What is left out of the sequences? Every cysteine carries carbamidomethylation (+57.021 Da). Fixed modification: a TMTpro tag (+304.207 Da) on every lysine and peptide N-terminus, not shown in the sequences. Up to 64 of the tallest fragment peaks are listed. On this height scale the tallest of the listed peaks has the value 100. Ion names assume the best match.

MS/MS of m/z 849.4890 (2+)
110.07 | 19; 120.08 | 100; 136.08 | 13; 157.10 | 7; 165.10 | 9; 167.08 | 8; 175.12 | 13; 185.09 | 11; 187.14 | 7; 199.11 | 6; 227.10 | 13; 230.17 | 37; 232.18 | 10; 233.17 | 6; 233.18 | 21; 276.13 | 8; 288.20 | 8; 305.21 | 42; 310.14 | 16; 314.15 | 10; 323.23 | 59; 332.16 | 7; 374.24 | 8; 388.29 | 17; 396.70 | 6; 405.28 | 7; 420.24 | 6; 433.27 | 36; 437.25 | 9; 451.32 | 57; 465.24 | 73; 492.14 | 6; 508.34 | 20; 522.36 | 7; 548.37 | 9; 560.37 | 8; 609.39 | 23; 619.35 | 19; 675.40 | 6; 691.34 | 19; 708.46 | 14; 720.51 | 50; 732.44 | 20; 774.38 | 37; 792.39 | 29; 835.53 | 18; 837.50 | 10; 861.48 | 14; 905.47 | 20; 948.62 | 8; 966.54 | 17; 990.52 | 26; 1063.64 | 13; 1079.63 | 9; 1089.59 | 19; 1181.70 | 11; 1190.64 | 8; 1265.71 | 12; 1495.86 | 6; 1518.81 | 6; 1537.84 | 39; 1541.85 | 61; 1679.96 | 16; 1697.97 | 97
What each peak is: y1 +K = 451.32, y2 +G = 508.34, y3 +T = 609.39, y4 +V = 708.46, y5 +E = 837.50, y6 +E = 966.54, y7 +I = 1079.63, y8 +W = 1265.71, b1 +Q = 433.27, b2 +W = 619.35, b3 +I = 732.44, b4 +E = 861.48, b5 +E = 990.52, b6 +V = 1089.59, b7 +T = 1190.64, a1 = 405.28, precursor = 1697.97, intact tag = 305.21
Interpretation: QWIEEVTGK, probability 99%
Theoretical neutral mass: 1696.9645 Da | Explained intensity: 34% | Neutral mass: 1696.963 Da

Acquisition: The sample under study is from Python bivittatus. Sample details: material: heart ventricle tissue; mixed: pooled feeding timepoints (TMT multiplex). Digestion enzyme: trypsin. Which instrument? Q Exactive HF-X. Fragments with a clear isotope pattern were recalculated as singly charged ions.